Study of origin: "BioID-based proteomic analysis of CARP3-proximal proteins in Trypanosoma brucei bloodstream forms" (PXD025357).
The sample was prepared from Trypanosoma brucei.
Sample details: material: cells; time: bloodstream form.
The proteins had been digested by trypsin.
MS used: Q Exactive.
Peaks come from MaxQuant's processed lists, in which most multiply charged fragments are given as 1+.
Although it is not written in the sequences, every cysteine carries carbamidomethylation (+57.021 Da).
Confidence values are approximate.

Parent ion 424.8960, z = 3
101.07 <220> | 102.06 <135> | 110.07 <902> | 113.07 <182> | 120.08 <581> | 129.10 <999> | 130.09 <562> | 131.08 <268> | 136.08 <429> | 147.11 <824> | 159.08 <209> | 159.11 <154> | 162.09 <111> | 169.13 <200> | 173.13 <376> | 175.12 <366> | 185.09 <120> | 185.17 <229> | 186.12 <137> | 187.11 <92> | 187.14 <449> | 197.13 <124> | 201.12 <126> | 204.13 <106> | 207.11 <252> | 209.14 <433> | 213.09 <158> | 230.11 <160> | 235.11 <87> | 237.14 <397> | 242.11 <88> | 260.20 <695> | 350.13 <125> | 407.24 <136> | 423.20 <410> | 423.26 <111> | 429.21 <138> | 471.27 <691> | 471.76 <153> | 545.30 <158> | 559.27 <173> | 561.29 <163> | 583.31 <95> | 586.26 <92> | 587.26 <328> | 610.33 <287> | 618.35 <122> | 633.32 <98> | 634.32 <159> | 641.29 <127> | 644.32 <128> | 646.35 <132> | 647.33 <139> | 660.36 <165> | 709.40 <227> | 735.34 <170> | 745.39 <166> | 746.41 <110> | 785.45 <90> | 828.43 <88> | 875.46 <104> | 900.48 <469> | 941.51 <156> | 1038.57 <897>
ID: FSPPVQEQGKR
P(correct): 85%
Mods: none; Chemical formula: C56H89N17O17; Calculated monoisotopic mass: 1271.6622 Da; Precursor error: +3.1 ppm; Matched intensity: 22%; Bonds covered: 5 of 10; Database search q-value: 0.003; From protein: Uncharacterized protein (Tb09.211.1390, Q38E16); Position in protein: 239-249; Measured neutral mass: 1271.666 Da
Fragment matches:
101.07 <220> (Imm-Q) | 102.06 <135> (Imm-E) | 110.07 <902> (unknown) | 113.07 <182> (unknown) | 120.08 <581> (Imm-F) | 129.10 <999> (unknown) | 130.09 <562> (unknown) | 131.08 <268> (unknown) | 136.08 <429> (unknown) | 147.11 <824> (unknown) | 159.08 <209> (unknown) | 159.11 <154> (unknown) | 162.09 <111> (unknown) | 169.13 <200> (unknown) | 173.13 <376> (unknown) | 175.12 <366> (y1) | 185.09 <120> (unknown) | 185.17 <229> (unknown) | 186.12 <137> (unknown) | 187.11 <92> (unknown) | 187.14 <449> (unknown) | 197.13 <124> (unknown) | 201.12 <126> (unknown) | 204.13 <106> (unknown) | 207.11 <252> (a2) | 209.14 <433> (unknown) | 213.09 <158> (unknown) | 230.11 <160> (unknown) | 235.11 <87> (b2) | 237.14 <397> (unknown) | 242.11 <88> (unknown) | 260.20 <695> (unknown) | 350.13 <125> (unknown) | 407.24 <136> (unknown) | 423.20 <410> (unknown) | 423.26 <111> (unknown) | 429.21 <138> (b4) | 471.27 <691> (y8^2) | 471.76 <153> (unknown) | 545.30 <158> (unknown) | 559.27 <173> (unknown) | 561.29 <163> (unknown) | 583.31 <95> (unknown) | 586.26 <92> (unknown) | 587.26 <328> (unknown) | 610.33 <287> (unknown) | 618.35 <122> (unknown) | 633.32 <98> (unknown) | 634.32 <159> (unknown) | 641.29 <127> (unknown) | 644.32 <128> (unknown) | 646.35 <132> (unknown) | 647.33 <139> (unknown) | 660.36 <165> (unknown) | 709.40 <227> (unknown) | 735.34 <170> (unknown) | 745.39 <166> (y6) | 746.41 <110> (unknown) | 785.45 <90> (unknown) | 828.43 <88> (unknown) | 875.46 <104> (unknown) | 900.48 <469> (unknown) | 941.51 <156> (y8) | 1038.57 <897> (y9)